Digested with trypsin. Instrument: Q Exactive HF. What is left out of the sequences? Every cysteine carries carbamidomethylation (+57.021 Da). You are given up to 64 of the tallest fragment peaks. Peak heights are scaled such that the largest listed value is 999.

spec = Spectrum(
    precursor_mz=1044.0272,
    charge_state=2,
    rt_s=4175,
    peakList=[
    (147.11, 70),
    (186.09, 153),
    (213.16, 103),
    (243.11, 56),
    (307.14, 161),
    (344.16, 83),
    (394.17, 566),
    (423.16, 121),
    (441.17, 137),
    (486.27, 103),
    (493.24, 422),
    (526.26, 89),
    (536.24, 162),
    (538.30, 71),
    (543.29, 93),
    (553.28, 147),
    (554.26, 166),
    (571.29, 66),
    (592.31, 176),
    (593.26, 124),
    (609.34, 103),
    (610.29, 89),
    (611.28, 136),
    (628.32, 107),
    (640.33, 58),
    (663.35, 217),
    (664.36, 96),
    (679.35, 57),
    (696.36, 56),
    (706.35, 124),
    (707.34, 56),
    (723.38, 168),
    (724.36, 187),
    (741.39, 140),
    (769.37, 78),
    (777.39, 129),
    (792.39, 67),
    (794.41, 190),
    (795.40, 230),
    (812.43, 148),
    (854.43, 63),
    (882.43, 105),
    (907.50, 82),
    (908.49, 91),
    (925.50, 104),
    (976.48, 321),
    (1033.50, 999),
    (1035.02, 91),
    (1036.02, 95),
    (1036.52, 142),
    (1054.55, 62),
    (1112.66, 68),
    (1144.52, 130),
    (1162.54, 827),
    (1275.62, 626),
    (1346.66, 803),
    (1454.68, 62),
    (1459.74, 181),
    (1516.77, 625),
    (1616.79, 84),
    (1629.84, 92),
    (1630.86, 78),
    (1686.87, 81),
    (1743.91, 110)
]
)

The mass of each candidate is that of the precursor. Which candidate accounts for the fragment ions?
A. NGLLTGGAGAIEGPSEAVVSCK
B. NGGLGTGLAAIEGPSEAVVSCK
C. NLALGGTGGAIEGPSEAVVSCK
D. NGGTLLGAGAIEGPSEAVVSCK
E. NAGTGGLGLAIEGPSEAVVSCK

Which one? E, NAGTGGLGLAIEGPSEAVVSCK. Matching the b and y ions to the spectrum gives 16 for A, 17 for B, 16 for C, 16 for D and 23 for E.

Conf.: 99%
Ions assigned:
- 147.11: y1
- 186.09: b2
- 243.11: b3
- 307.14: y2
- 344.16: b4
- 394.17: y3
- 441.17: b6-NH3
- 493.24: y4
- 543.29: a7
- 553.28: b7-H2O
- 554.26: b7-NH3
- 571.29: b7
- 592.31: y5
- 610.29: b8-H2O
- 611.28: b8-NH3
- 663.35: y6
- 723.38: b9-H2O
- 724.36: b9-NH3
- 741.39: b9
- 792.39: y7
- 794.41: b10-H2O
- 795.40: b10-NH3
- 812.43: b10
- 907.50: b11-H2O
- 908.49: b11-NH3
- 976.48: y9
- 1033.50: y10
- 1035.02: precursor-H2O^2
- 1054.55: b12
- 1144.52: y11-H2O
- 1162.54: y11
- 1275.62: y12
- 1346.66: y13
- 1459.74: y14
- 1516.77: y15
- 1629.84: y16
- 1686.87: y17